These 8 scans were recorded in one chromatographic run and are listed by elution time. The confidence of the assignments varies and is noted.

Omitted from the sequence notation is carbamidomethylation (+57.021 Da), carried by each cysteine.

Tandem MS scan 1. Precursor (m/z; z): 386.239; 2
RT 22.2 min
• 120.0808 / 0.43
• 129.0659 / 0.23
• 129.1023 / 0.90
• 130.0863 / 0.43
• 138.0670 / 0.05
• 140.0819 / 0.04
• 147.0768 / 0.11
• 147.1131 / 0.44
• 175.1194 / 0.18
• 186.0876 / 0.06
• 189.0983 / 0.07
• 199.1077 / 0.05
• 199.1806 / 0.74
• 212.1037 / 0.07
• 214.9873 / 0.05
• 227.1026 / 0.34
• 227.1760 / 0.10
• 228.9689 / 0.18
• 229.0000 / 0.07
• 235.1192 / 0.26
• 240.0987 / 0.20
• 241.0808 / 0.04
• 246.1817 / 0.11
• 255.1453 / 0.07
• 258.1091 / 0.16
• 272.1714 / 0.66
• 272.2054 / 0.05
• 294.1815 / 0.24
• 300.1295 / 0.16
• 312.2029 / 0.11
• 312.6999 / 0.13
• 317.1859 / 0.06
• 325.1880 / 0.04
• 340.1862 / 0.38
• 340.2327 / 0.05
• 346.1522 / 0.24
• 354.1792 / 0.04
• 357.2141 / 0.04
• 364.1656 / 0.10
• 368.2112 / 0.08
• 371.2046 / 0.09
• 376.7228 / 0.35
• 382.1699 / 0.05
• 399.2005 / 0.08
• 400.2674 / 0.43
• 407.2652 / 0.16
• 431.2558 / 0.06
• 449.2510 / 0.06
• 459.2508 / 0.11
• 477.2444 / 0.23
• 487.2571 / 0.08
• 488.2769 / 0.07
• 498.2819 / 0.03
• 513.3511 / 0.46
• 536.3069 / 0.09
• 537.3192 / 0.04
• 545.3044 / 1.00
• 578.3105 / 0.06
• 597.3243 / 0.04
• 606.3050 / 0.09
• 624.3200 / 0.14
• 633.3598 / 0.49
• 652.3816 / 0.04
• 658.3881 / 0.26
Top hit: LLGGGQVK
ID confidence: good
Elemental formula: C34H62N10O10; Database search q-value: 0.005
Peaks accounted for: y1 147.11 | y2 246.18 | y4 431.26 | y5 488.28 | y6 545.30 | y7 658.39 | b2 227.18 | y1-H2O 129.10 | y1-NH3 130.09 | y3-NH3 357.21 | a2 199.18 | internal GGGQ 300.13

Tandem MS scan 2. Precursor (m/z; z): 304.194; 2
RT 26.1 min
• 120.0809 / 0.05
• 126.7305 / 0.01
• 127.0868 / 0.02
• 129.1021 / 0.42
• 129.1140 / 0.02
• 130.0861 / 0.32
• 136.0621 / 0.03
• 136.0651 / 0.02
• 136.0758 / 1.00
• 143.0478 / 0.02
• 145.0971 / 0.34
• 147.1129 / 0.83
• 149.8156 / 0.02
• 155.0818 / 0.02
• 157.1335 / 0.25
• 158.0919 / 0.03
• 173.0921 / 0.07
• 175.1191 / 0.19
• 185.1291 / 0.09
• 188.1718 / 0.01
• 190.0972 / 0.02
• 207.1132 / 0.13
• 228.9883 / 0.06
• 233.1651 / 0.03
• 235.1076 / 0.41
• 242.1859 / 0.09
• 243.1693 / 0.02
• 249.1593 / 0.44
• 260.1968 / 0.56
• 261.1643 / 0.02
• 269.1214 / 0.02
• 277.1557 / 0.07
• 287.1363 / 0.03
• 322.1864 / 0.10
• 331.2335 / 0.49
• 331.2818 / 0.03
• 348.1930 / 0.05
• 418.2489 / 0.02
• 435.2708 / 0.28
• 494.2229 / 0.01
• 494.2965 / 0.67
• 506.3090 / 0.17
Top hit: unassigned

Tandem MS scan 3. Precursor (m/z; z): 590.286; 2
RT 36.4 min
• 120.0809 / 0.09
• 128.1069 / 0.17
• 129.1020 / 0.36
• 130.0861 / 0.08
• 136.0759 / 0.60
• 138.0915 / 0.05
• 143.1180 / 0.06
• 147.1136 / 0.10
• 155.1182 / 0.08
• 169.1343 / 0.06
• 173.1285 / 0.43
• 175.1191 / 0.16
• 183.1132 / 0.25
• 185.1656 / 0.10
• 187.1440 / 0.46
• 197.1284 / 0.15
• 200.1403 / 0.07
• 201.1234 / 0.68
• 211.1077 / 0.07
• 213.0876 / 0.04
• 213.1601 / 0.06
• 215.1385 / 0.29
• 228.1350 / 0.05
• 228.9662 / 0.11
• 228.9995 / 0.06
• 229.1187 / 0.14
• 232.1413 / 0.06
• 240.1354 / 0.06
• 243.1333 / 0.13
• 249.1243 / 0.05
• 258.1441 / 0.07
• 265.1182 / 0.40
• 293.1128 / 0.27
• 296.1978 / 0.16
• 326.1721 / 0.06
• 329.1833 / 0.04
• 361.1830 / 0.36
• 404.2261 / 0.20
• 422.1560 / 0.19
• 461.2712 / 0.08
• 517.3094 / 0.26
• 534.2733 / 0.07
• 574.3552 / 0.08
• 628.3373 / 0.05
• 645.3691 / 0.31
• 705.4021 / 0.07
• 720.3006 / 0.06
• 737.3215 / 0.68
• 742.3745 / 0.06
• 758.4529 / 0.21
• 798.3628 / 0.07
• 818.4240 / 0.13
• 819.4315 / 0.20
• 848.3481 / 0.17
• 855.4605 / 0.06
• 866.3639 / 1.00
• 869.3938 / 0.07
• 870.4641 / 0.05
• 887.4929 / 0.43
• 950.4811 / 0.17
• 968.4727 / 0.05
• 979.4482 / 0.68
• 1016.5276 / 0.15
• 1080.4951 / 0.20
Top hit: VTIEFNDGER
ID confidence: good
Elemental formula: C50H78N14O19; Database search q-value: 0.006
Peaks accounted for: y1 175.12 | y3 361.18 | y6 737.32 | y7 866.36 | y8 979.45 | y9 1080.50 | b2 201.12 | y6-NH3 720.30 | y7-H2O 848.35 | b2-H2O 183.11 | b3-H2O 296.20 | a2 173.13 | internal TI-CO 187.14 | internal TI-H2O 197.13 | internal TI 215.14 | internal IE 243.13 | imm F 120.08
Apparently also in the isolation window: YEELQITAGR, charge 2, m/z 590.30; its peaks: y2 232.14 | b2 293.11 | y4 404.23 | b3 422.16 | y5 517.31 | y6 645.37 | y7 758.45 | y8 887.49

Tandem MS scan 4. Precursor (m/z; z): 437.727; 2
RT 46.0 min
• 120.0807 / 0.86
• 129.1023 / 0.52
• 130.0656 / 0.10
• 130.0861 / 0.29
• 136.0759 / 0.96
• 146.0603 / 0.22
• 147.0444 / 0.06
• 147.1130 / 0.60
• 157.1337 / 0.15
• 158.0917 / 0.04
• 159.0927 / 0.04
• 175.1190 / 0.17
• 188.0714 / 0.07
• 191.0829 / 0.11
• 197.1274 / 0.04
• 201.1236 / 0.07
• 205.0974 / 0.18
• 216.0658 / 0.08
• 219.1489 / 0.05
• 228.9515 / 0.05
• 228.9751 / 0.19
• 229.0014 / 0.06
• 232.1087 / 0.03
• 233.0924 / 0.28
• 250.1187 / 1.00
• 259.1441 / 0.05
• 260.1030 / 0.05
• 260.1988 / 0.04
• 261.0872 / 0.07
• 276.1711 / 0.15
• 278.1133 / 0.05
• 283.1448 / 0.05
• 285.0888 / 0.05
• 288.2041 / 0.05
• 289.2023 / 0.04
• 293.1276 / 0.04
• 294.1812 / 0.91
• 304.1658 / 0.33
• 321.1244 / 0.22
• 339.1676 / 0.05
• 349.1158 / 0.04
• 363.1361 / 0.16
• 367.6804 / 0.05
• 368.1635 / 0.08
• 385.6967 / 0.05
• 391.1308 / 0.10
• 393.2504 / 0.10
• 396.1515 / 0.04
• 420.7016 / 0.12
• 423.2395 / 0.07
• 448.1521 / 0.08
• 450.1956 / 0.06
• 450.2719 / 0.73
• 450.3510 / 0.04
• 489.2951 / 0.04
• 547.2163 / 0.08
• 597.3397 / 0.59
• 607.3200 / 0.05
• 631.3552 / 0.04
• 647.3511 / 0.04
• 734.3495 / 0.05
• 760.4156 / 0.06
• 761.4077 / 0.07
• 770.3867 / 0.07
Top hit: NYFGVFK
ID confidence: firm
Elemental formula: C44H59N9O10; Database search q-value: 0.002
Peaks accounted for: y1 147.11 | y2 294.18 | y3 393.25 | y4 450.27 | y5 597.34 | b2 278.11 | y1-H2O 129.10 | y1-NH3 130.09 | y2-H2O 276.17 | b2-H2O 260.10 | b2-NH3 261.09 | a2 250.12 | internal FG 205.10 | internal FGV 304.17 | internal YFG 368.16 | imm F 120.08 | imm Y 136.08

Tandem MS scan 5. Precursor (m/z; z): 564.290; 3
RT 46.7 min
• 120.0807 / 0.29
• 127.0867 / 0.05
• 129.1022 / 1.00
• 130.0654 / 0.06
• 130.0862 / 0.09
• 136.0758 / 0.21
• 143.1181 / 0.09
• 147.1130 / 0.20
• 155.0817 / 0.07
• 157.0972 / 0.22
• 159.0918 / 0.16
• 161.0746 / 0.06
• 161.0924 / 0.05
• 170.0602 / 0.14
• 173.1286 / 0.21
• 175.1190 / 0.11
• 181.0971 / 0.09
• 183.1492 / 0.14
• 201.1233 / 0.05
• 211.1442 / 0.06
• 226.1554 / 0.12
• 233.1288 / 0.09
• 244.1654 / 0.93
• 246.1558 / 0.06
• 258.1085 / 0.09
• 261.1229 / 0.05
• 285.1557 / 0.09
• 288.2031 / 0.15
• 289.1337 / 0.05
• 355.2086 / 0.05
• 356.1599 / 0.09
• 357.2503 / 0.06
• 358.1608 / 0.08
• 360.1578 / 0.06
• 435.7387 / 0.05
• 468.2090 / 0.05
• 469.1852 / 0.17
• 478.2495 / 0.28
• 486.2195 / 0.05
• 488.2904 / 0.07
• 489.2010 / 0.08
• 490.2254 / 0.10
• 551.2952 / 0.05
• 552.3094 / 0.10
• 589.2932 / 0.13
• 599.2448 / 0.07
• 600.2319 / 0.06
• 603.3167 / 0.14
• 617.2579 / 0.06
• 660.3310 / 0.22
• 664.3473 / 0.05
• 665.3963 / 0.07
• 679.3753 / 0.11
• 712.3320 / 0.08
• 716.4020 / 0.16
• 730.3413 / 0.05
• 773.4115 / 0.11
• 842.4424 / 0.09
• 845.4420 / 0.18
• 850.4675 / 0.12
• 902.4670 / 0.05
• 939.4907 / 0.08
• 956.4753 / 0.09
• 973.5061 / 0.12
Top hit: none found

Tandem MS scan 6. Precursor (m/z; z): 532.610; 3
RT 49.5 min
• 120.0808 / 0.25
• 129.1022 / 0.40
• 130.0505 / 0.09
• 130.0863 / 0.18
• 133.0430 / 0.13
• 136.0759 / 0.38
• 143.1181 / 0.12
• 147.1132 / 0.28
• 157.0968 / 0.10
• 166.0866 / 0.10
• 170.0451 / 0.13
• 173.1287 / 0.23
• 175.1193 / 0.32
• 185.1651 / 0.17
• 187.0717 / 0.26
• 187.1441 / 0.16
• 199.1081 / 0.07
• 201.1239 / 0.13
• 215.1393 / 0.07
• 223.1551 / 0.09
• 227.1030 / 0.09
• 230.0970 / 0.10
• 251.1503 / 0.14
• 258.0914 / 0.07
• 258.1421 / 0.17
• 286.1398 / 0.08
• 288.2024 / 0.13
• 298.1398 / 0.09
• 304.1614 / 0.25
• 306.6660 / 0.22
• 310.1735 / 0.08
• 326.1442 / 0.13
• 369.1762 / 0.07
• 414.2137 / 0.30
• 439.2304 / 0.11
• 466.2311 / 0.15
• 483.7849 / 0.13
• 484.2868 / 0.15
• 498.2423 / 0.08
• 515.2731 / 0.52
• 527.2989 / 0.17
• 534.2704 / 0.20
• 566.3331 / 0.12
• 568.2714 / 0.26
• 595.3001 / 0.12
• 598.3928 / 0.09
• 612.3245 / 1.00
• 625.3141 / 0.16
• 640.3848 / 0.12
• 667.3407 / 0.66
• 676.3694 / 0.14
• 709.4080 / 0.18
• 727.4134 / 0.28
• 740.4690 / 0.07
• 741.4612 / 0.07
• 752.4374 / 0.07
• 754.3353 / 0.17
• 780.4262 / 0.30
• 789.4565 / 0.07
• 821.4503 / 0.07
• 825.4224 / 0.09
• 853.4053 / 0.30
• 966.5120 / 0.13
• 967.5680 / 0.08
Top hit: YIHLLSPCPPGWR
ID confidence: firm
Elemental formula: C75H110N20O17S; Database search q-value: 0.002
Peaks accounted for: y1 175.12 | y4 515.27 | y4++ 258.14 | y5 612.32 | y5++ 306.67 | b3 414.21 | b4 527.30 | b5 640.38 | b6 727.41 | y4-NH3 498.24 | y5-NH3 595.30 | b6-H2O 709.41 | imm C(cam) 133.04 | imm Y 136.08

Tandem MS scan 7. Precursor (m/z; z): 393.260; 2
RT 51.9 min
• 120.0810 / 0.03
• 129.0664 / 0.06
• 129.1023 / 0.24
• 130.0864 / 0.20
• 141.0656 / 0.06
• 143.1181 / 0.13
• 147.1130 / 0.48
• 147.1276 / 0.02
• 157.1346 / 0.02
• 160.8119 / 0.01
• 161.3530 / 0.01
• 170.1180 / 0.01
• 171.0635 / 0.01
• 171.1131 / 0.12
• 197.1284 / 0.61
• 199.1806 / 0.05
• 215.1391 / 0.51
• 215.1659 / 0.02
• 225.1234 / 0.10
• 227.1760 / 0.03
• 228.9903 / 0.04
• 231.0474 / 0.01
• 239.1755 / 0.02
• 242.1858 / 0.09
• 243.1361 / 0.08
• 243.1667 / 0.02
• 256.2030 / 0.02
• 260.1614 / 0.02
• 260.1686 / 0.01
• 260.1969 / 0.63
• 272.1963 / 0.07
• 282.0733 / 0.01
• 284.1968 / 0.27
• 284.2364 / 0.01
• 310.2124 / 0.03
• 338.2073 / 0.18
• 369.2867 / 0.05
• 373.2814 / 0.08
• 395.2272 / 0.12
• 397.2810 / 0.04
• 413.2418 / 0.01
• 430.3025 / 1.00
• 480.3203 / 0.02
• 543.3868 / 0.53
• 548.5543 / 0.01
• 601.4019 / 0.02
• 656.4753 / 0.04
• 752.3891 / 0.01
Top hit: ELLGILK
ID confidence: good
Elemental formula: C37H68N8O10; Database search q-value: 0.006
Peaks accounted for: y1 147.11 | y2 260.20 | y3 373.28 | y4 430.30 | y5 543.39 | y5++ 272.20 | y6 656.48 | b2 243.14 | b4 413.24 | y1-H2O 129.10 | y1-NH3 130.09 | y2-H2O 242.19 | b2-H2O 225.12 | b3-H2O 338.21 | b4-H2O 395.23 | a2 215.14 | internal LG-CO 143.12 | internal LG 171.11 | internal LL-CO 199.18 | internal LL 227.18 | internal LLG 284.20 | internal LLGI 397.28

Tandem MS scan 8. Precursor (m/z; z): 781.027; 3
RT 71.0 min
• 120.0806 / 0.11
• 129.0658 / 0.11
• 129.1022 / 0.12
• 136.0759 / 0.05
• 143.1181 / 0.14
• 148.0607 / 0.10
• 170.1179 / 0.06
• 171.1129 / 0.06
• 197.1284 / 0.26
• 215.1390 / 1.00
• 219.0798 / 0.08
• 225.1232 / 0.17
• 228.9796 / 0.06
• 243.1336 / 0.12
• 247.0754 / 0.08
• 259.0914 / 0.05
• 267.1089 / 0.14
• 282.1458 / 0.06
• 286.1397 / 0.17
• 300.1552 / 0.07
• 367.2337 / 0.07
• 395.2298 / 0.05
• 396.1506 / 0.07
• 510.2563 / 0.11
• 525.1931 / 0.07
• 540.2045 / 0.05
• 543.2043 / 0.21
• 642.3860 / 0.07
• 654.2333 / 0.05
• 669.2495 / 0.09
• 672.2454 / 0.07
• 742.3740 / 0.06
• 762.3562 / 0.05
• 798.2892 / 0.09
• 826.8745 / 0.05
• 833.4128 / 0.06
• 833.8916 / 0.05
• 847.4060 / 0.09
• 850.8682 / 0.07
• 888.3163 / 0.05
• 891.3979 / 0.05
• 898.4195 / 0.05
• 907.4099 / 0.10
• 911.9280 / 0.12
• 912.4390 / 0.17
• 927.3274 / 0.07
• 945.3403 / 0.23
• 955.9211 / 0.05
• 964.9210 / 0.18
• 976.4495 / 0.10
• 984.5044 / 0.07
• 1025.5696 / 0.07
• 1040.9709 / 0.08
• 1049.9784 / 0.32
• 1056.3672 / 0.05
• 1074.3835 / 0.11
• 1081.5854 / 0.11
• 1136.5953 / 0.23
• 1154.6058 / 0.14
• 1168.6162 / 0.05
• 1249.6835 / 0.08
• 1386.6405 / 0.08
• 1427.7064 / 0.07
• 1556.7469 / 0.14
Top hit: EIGLDLLRDELEGSEEHEEE
ID confidence: firm
Elemental formula: C97H153N25O42; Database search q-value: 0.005
Peaks accounted for: y1 148.06 | y4 543.20 | y5 672.25 | y7 888.32 | y8 945.34 | y9 1074.38 | y14++ 850.87 | y15++ 907.41 | y16++ 964.92 | y18++ 1049.98 | b2 243.13 | b3 300.16 | b9 1025.57 | b10 1154.61 | y2-H2O 259.09 | y4-H2O 525.19 | y5-H2O 654.23 | y8-H2O 927.33 | y9-H2O 1056.37 | y16-H2O++ 955.92 | y18-H2O++ 1040.97 | b2-H2O 225.12 | b3-H2O 282.15 | b4-H2O 395.23 | b5-H2O 510.26 | b10-H2O 1136.60 | b11-H2O 1249.68 | a2 215.14 | internal IG-CO 143.12 | internal IG 171.11 | internal EH 267.11 | internal GLD 286.14 | internal EEH 396.15

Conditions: The digestion used trypsin. MS/MS on Orbitrap Exploris 480, fragmentation by HCD.